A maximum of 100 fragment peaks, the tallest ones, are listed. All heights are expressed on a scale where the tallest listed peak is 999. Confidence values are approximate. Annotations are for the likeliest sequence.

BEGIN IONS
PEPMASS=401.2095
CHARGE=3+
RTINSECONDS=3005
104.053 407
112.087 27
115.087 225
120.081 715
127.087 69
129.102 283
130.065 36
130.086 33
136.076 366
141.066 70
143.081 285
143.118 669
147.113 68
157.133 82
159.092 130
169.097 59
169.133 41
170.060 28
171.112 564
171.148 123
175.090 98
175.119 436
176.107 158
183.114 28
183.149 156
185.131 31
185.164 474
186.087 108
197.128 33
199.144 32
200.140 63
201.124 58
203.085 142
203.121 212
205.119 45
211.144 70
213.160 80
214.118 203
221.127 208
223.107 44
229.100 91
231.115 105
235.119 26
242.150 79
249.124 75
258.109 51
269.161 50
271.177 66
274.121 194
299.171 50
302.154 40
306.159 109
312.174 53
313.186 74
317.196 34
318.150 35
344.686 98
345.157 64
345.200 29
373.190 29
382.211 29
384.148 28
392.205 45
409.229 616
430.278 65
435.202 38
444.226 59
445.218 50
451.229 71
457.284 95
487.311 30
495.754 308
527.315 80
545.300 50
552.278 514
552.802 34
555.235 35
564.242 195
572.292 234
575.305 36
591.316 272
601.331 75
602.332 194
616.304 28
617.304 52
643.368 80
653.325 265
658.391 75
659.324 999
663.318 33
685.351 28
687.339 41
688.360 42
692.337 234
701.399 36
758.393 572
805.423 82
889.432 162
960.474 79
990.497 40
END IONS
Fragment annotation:
* 175.119 = y1
* 312.174 = y2
* 409.229 = y3
* 205.119 = y3(2+)
* 572.292 = y4
* 659.324 = y5
* 758.393 = y6
* 889.432 = y7
* 445.218 = y7(2+)
* 960.474 = y8
* 171.112 = b2
* 242.150 = b3
* 313.186 = b4
* 444.226 = b5
* 392.205 = y3-NH3
* 143.118 = a2
* 214.118 = internal AAA
* 274.121 = internal AAM
* 302.154 = internal AMV
* 318.150 = internal MVS
* 345.157 = internal AAAM
* 373.190 = internal AAMV
* 104.053 = M immonium
* 112.087 = R-NH3 immonium
* 136.076 = Y immonium
Candidates, best first:
1. VAAAMVSYPHR	99%
Formula: C53H84N16O14S
Stretches of unproven order: V1-A2
Further peaks fit a co-eluting peptide: VIGGALKEEMR, charge 3, m/z 401.56; its peaks: b2 213.160, y2 306.159, y3 435.202, y4 564.242, y5 692.337, y6 805.423, y9 990.497

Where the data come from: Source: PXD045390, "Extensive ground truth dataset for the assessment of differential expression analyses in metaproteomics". Proteolytic enzyme: trypsin. Fragmentation: HCD; instrument: Orbitrap Exploris 480.